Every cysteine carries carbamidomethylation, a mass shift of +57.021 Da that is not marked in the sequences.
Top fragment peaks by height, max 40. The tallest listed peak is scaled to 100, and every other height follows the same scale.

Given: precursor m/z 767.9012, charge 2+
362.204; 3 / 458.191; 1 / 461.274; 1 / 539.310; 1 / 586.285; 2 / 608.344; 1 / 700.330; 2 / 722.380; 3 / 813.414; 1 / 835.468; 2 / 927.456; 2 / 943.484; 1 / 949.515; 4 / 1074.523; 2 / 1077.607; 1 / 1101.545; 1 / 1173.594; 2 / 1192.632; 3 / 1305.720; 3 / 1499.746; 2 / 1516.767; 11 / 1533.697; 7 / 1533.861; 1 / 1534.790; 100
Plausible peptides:
1. GGDLDKNLNFVNTK, probability 99%
Calculated monoisotopic mass: 1533.7787 Da | Error: +5.9 ppm | Backbone bonds with an ion: 9 of 13 | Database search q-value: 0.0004 | Precursor neutral mass: 1533.788 Da
What each peak is:
mz,ion
362.204,y3
458.191,b5
461.274,y4
539.310,y9++
586.285,b6
608.344,y5
700.330,b7
722.380,y6
813.414,b8
835.468,y7
927.456,b9
949.515,y8
1074.523,b10
1077.607,y9
1173.594,b11
1192.632,y10
1305.720,y11
1534.790,precursor

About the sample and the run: Sample from Chryseobacterium nematophagum. Conditions of this sample: material: culture supernatant (secreted proteins); time: overnight culture; extract: TCA precipitation. Digestion of the proteins employed trypsin. Acquisition was done on timsTOF HT.